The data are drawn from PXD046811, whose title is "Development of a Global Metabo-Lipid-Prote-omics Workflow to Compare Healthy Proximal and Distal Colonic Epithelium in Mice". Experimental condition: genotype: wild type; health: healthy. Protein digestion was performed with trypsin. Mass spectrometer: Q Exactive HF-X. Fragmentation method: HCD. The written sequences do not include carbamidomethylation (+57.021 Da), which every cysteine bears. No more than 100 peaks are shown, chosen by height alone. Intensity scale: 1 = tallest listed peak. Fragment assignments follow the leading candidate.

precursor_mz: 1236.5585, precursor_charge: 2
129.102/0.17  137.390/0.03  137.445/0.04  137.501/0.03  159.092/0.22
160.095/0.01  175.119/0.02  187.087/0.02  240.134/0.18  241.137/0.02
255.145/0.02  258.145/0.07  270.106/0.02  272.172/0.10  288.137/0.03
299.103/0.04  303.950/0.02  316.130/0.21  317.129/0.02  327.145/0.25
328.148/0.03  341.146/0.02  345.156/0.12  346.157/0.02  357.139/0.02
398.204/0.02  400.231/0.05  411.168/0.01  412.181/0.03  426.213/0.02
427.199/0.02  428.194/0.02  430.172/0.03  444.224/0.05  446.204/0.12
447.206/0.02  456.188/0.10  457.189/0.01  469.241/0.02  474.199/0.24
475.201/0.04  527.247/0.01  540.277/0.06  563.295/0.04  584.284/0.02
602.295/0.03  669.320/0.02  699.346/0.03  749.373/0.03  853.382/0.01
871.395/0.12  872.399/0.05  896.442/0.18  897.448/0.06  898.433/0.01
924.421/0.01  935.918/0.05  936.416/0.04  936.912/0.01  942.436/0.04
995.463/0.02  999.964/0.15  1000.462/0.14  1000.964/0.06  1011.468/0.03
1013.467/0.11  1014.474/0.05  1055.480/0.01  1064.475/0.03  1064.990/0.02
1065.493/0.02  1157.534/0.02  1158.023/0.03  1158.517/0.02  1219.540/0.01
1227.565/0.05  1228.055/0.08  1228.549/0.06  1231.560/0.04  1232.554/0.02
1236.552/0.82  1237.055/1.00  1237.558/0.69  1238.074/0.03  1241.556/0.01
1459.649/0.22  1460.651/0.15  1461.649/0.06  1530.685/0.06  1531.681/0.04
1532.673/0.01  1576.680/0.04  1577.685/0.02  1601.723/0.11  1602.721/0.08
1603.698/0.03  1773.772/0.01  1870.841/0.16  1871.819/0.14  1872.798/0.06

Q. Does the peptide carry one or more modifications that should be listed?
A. The answer is no.

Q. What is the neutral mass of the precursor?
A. First m/z − 1.00728, then × 2: 2471.102 Da.

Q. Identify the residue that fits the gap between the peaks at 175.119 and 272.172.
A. Gap 97.053: proline (P), residue mass 97.053.

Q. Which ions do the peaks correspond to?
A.
175.119,y1
272.172,y2
400.231,y3
563.295,y4
749.373,y5
896.442,y6
1011.468,y7
1231.560,y9
1459.649,y11
1530.685,y12
1601.723,y13
1773.772,y15
1870.841,y16
935.918,y16^2+
999.964,y17^2+
1064.475,y18^2+
1157.534,y19^2+
345.156,b3
474.199,b4
602.295,b5
699.346,b6
871.395,b8
942.436,b9
1013.467,b10
1241.556,b12
1576.680,b15
255.145,y2-NH3
1055.480,y18-H2O^2+
327.145,b3-H2O
456.188,b4-H2O
584.284,b5-H2O
853.382,b8-H2O
924.421,b9-H2O
995.463,b10-H2O
446.204,a4
1227.565,prec-H2O^2+
1236.552,prec^2+
240.134,int(AAP)
258.145,int(EK)
288.137,int(TW)
316.130,int(WE)
341.146,int(PGDA)
398.204,int(KPGD)
412.181,int(PGDAA)
426.213,int(WEK-H2O)
444.224,int(WEK)
159.092,imm. W
160.095,imm. W M+1
241.137,int(AAP) M+1
328.148,b3-H2O M+1
346.157,b3 M+1
447.206,a4 M+1
457.189,b4-H2O M+1
475.201,b4 M+1
872.399,b8 M+1
897.448,y6 M+1
936.416,y16^2+ M+1
936.912,y16^2+ M+2
1000.462,y17^2+ M+1
1000.964,y17^2+ M+2
1014.474,b10 M+1
1232.554,y9 M+1
1237.055,prec^2+ M+1
1237.558,prec^2+ M+2
1460.651,y11 M+1
1461.649,y11 M+2
1531.681,y12 M+1
1532.673,y12 M+2
1577.685,b15 M+1
1602.721,y13 M+1

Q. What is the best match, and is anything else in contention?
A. GTWEKPGDAAPMGYDFWYQPR (prob. 99%)

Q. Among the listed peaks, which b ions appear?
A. b3, b4, b5, b6, b8, b9, b10, b12 and b15.

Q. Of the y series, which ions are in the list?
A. y1, y2, y3, y4, y5, y6, y7, y9, y11, y12, y13, y15, y16, y17, y18 and y19.